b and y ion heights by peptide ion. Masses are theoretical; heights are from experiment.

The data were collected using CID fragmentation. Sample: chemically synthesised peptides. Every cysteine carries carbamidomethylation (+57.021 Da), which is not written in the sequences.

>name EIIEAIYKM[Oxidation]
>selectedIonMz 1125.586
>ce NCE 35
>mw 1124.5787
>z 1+
556.298[1000] <b5+>
669.382[880] <b6+>
832.445[740] <b7+>
457.212[560] <y3+>
641.333[450] <y5+>
570.296[210] <y4+>
960.540[160] <b8+>
770.375[140] <y6+>
883.459[140] <y7+>
996.543[80] <y8+>
356.218[60] <b3+>
485.261[50] <b4+>

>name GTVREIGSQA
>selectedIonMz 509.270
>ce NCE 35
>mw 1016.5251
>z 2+
464.746[1000] <b9++>
656.373[730] <b6+>
362.167[270] <y4+>
713.394[250] <b7+>
800.426[250] <b8+>
218.114[110] <y2+>
305.146[90] <y3+>
400.717[80] <b8++>
414.246[80] <b4+>
543.289[80] <b5+>
760.395[70] <y7+>
475.251[60] <y5+>
430.235[40] <y8++>
480.759[40] <y9++>
604.294[40] <y6+>
357.201[20] <b7++>
859.463[20] <y8+>

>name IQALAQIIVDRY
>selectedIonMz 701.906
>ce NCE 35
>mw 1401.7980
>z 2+
611.369[1000] <b11++>
552.278[300] <y4+>
1161.663[280] <y10+>
665.362[250] <y5+>
977.541[220] <y8+>
906.504[170] <y7+>
453.209[140] <y3+>
738.451[140] <b7+>
851.535[140] <b8+>
778.446[120] <y6+>
313.187[100] <b3+>
950.603[100] <b9+>
1090.625[100] <y9+>
242.150[60] <b2+>
497.308[60] <b5+>
338.182[50] <y2+>
426.271[50] <b4+>
625.367[50] <b6+>
645.364[50] <y11++>
1065.630[40] <b10+>
545.816[30] <y9++>
389.727[10] <y6++>
581.335[10] <y10++>
1221.731[10] <b11+>

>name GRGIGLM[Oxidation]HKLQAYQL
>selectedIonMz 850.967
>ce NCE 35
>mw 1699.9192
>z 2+
721.390[1000] <b13++>
785.420[780] <b14++>
1079.614[275] <b10+>
604.340[264] <b11++>
639.859[264] <b12++>
966.530[264] <b9+>
744.406[198] <y13++>
701.376[187] <b7+>
838.435[165] <b8+>
554.341[143] <b6+>
1207.673[143] <b11+>
1000.557[132] <y8+>
622.320[121] <y5+>
735.404[121] <y6+>
863.499[110] <y7+>
1278.710[110] <b12+>
1441.773[66] <b13+>
384.235[55] <b4+>
423.224[55] <y3+>
1487.804[55] <y13+>
441.257[44] <b5+>
494.261[44] <y4+>
822.456[33] <y14++>
1147.593[33] <y9+>
1317.698[33] <y11+>
260.160[22] <y2+>
271.151[22] <b3+>
630.842[22] <y10++>
659.353[22] <y11++>
715.895[22] <y12++>
483.769[11] <b9++>
500.782[11] <y8++>
540.311[11] <b10++>
574.300[11] <y9++>
1260.677[11] <y10+>

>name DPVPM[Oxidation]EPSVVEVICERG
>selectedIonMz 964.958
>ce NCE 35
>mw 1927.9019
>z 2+
809.384[1000] <y14++>
1244.630[120] <y11+>
858.918[110] <y15++>
1617.761[60] <y14+>
927.442[50] <b16++>
521.214[40] <y4+>
634.298[40] <y5+>
862.409[40] <y7+>
907.445[40] <y16++>
733.366[30] <y6+>
1373.673[30] <y12+>
685.286[20] <b6+>
1408.703[10] <b13+>